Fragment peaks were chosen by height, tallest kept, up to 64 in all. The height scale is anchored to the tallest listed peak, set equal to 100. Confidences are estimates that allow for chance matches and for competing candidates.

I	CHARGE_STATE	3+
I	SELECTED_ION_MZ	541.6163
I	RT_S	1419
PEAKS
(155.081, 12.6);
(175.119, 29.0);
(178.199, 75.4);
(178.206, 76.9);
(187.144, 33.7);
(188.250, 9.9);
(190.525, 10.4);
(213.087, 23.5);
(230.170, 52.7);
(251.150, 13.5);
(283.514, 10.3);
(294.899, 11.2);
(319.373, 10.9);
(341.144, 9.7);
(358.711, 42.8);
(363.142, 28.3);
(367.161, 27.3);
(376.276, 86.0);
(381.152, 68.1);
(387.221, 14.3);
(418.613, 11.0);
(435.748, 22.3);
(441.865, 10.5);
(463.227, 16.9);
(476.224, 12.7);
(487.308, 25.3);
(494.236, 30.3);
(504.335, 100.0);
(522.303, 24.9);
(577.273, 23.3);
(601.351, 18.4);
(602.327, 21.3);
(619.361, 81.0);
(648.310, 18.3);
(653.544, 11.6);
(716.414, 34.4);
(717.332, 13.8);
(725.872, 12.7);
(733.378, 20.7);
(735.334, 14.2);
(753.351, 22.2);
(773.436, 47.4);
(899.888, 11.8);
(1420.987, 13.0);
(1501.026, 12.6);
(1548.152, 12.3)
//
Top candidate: ENHLTASPGPDQK[TMT6plex] (prob. 0.99)
Chemical formula: C66[13C]4H112N19[15N]O24; Error: +0.5 ppm; Explained intensity: 63%; Cleavages seen: 8 of 12; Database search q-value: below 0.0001
Fragment matches: 155.081 is int. PG | 213.087 is int. PD | 230.170 is tag ion | 251.150 is int. HL | 341.144 is int. PDQ | 358.711 is y4²⁺ | 363.142 is b3-H2O | 367.161 is int. PGPD | 376.276 is y1 | 381.152 is b3 | 387.221 is y5²⁺ | 435.748 is y6²⁺ | 476.224 is b4-H2O | 487.308 is y2-NH3 | 494.236 is b4 | 504.335 is y2 | 577.273 is b5-H2O | 601.351 is y3-H2O | 619.361 is y3 | 648.310 is b6-H2O | 716.414 is y4 | 753.351 is b7 | 773.436 is y5

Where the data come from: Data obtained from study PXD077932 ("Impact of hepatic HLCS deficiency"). Species: Mus musculus. Sample details: run type: fraction series; material: liver; genotype: Hlcs floxed; time: 24 h fasted; tmt mix: eGFP-injected control and iCre-injected Hlcs liver knockout; fraction: 13. Digestion was done with trypsin. Spectra were acquired by HCD fragmentation; the instrument was Orbitrap Fusion Lumos.